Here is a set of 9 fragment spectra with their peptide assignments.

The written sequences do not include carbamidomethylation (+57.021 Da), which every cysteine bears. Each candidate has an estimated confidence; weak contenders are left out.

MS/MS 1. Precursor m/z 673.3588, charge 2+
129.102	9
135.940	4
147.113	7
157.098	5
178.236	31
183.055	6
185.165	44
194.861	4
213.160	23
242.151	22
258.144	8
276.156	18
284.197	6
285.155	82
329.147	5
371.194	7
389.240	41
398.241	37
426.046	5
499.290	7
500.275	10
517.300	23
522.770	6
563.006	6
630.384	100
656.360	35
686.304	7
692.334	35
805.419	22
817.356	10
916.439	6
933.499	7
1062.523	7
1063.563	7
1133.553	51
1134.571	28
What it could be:
#1 IVAEQLSSSHFK - good
Fragment ions: 147.113 is y1, 692.334 is y6, 805.419 is y7, 1062.523 is y9, 1133.553 is y10, 213.160 is b2, 284.197 is b3, 129.102 is y1-H2O, 916.439 is y8-NH3, 185.165 is a2, 329.147 is int(AEQ), 371.194 is int(EQL)

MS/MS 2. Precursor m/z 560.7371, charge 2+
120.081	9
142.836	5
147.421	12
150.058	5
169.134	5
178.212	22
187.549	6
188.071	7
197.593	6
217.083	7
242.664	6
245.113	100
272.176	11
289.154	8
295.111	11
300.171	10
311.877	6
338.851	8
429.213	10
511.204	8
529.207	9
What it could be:
#1 FSFM[+15.9949]FAEPE - good
Fragment ions: 245.113 is y2, 529.207 is b4, 511.204 is b4-H2O, 295.111 is int(FM[+15.9949]), 120.081 is F immonium

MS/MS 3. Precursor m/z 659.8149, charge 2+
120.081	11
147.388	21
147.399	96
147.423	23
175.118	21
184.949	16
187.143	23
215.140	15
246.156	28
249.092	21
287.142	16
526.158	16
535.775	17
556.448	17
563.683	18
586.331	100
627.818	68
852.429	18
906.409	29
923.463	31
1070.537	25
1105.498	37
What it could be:
#1 M[+15.9949]TFAEHPSGGLR - good
Fragment ions: 175.118 is y1, 586.331 is y6, 852.429 is y8, 923.463 is y9, 1070.537 is y10, 535.775 is y10++, 249.092 is b2, 627.818 is parent-CH4SO++, 120.081 is F immonium

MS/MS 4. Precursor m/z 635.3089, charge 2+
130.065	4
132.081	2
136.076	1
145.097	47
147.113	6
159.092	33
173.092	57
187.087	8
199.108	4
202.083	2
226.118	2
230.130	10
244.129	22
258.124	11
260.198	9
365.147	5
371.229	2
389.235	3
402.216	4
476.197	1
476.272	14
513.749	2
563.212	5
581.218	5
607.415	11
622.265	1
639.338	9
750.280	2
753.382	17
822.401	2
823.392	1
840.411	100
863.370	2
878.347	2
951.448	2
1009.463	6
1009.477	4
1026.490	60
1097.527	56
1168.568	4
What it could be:
#1 TAAWSNYSEIK - firm
Fragment ions: 147.113 is y1, 260.198 is y2, 476.272 is y4, 639.338 is y5, 753.382 is y6, 840.411 is y7, 1026.490 is y8, 513.749 is y8++, 1097.527 is y9, 1168.568 is y10, 173.092 is b2, 244.129 is b3, 371.229 is y3-H2O, 822.401 is y7-H2O, 823.392 is y7-NH3, 1009.463 is y8-NH3, 226.118 is b3-H2O, 863.370 is b8-H2O, 145.097 is a2, 202.083 is int(SN), 230.130 is int(AW-CO), 258.124 is int(AW), 365.147 is int(SNY), 136.076 is Y immonium, 159.092 is W immonium

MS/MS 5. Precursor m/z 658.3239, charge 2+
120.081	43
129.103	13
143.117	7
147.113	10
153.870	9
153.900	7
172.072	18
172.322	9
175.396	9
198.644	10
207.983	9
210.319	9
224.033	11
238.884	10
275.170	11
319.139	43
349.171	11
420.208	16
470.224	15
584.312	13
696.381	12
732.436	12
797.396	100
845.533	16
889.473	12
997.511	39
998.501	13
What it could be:
#1 NGFSIGAFNNFK - good
Fragment ions: 147.113 is y1, 797.396 is y7, 997.511 is y9, 172.072 is b2, 319.139 is b3, 129.103 is y1-H2O, 120.081 is F immonium

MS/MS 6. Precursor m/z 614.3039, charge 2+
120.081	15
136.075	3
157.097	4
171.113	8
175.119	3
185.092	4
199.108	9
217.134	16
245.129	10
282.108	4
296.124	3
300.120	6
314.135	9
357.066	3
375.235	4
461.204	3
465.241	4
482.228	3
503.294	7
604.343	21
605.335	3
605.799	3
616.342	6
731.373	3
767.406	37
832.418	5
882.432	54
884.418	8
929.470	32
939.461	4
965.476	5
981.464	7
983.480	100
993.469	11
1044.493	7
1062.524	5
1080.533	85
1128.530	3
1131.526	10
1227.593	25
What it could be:
#1 FPTDYTQTRV - firm
Fragment ions: 375.235 is y3, 503.294 is y4, 604.343 is y5, 767.406 is y6, 882.432 is y7, 983.480 is y8, 1080.533 is y9, 245.129 is b2, 461.204 is b4, 965.476 is y8-H2O, 1062.524 is y9-H2O, 217.134 is a2, 171.113 is int(PT-CO), 199.108 is int(PT), 296.124 is int(PTD-H2O), 314.135 is int(PTD), 120.081 is F immonium, 136.075 is Y immonium

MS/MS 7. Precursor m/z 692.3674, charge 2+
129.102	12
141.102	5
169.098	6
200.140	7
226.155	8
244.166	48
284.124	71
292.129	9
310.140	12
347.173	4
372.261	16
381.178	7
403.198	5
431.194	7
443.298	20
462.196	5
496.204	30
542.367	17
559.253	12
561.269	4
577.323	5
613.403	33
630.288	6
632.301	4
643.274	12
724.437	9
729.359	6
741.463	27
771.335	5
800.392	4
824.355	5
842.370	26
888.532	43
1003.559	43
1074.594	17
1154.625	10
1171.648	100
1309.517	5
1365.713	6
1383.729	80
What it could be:
#1 [-17.0265]-QTPADFQAVAKPK - firm
Fragment ions: 244.166 is y2, 372.261 is y3, 443.298 is y4, 542.367 is y5, 613.403 is y6, 741.463 is y7, 888.532 is y8, 1003.559 is y9, 1074.594 is y10, 1171.648 is y11, 310.140 is b3, 381.178 is b4, 496.204 is b5, 643.274 is b6, 771.335 is b7, 842.370 is b8, 129.102 is y1-H2O, 226.155 is y2-H2O, 724.437 is y7-NH3, 1154.625 is y11-NH3, 577.323 is y11-H2O++, 292.129 is b3-H2O, 824.355 is b8-H2O, 1383.729 is parent, 141.102 is int(PA-CO), 169.098 is int(PA), 200.140 is int(AK), 284.124 is int(PAD), 347.173 is int(FQA), 431.194 is int(PADF), 462.196 is int(ADFQ), 559.253 is int(PADFQ), 630.288 is int(PADFQA)

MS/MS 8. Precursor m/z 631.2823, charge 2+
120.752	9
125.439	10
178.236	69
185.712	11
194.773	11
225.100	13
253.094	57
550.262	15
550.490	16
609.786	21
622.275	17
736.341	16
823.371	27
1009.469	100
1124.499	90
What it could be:
#1 HDSVSWSGSGSR - good
Fragment ions: 550.262 is y6, 736.341 is y7, 823.371 is y8, 1009.469 is y10, 1124.499 is y11, 253.094 is b2, 225.100 is a2, 622.275 is parent-H2O++

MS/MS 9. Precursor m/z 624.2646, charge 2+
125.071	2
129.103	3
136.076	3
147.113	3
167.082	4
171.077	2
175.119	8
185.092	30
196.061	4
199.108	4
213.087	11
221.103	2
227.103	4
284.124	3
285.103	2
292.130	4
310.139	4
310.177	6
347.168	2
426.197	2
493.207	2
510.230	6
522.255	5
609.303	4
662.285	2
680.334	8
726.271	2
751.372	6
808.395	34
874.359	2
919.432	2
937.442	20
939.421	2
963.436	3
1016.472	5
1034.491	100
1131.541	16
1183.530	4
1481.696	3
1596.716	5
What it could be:
#1 HM[+15.9949]YMFPDYK - good
Fragment ions: 147.113 is y1, 310.177 is y2, 522.255 is y4, 963.436 is y7, 285.103 is b2, 726.271 is b5, 129.103 is y1-H2O, 221.103 is b2-CH4SO, 874.359 is b7-CH4SO, 136.076 is Y immonium

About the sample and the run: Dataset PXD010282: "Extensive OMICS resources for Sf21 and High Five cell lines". The study covers Spodoptera frugiperda and Trichoplusia ni. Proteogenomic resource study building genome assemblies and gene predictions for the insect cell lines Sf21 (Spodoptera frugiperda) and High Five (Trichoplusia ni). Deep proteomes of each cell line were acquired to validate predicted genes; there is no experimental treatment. Enzyme: trypsin. These are deconvoluted peaks, so an ion of higher charge, the precursor included, can appear at its 1+ m/z.